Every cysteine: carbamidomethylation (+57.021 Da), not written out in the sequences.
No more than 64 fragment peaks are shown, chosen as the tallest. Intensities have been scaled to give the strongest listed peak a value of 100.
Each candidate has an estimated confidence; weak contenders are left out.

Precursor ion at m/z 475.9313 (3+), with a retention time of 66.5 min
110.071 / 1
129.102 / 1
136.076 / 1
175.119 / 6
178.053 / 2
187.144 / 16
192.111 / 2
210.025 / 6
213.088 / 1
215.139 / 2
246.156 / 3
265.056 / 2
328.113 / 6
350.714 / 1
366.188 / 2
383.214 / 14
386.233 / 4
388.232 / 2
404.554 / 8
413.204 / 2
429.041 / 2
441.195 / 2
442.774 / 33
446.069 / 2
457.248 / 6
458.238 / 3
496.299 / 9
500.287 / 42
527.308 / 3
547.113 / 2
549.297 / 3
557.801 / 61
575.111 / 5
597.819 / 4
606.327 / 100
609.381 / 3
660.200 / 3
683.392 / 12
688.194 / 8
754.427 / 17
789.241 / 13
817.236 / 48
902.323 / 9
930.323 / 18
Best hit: TLPDDLAGVRAAAR, probability 99%
Elemental formula: C60H104N20O20
Precursor error: -1.1 ppm
Matched intensity: 66%
Backbone bonds with an ion: 9 of 13
Taxon: Chlamydomonas reinhardtii
Neutral mass: 1424.772 Da
Order not fixed by the main ion series: T1-L2, G8-R10
Fragment assignments:
- y1, 175.119
- a2, 187.144
- internal-PD, 213.088
- b2, 215.139
- y2, 246.156
- internal-PDD, 328.113
- y7++, 350.714
- y8++, 386.233
- y4, 388.232
- y12+++, 404.554
- internal-LPDD, 441.195
- y9++, 442.774
- y10++, 500.287
- y5-NH3, 527.308
- y11++, 557.801
- y12-NH3++, 597.819
- y12++, 606.327
- y7-NH3, 683.392
- y8-NH3, 754.427

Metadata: Sample from Chlamydomonas reinhardtii. Sample details: material: isolated lipid droplets; treatment: nitrogen starvation; genotype: wild type. Protease used: trypsin. Note that the instrument was Q Exactive HF.